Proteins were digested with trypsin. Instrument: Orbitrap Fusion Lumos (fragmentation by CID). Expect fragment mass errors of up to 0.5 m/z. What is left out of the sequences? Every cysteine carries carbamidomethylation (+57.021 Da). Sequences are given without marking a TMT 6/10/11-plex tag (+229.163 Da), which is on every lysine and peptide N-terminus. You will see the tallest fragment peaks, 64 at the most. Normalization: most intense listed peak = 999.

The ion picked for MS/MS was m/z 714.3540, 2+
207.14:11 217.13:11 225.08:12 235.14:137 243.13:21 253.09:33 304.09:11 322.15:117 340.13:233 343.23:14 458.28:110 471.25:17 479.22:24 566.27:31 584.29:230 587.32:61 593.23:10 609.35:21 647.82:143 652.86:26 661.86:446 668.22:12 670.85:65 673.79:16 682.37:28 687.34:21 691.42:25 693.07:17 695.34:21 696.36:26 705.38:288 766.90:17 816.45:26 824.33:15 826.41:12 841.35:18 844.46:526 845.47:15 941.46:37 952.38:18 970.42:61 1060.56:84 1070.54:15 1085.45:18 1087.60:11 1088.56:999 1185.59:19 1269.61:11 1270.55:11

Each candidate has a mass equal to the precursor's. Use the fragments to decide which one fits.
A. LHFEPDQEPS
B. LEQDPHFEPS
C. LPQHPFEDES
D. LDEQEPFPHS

D

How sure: secure
Matched peaks:
y2	243.13
y3-H2O	322.15
y3	340.13
b2	458.28
y5-H2O	566.27
y5	584.29
b3	587.32
b9-H2O(2+)	652.86
b9(2+)	661.86
a4	687.34
y6-H2O	695.34
p-H2O(2+)	705.38
a5	816.45
b5-H2O	826.41
b5	844.46
b5 isotope	845.47
b6	941.46
y8	970.42
a7	1060.56
b7-H2O	1070.54
b7	1088.56
b8	1185.59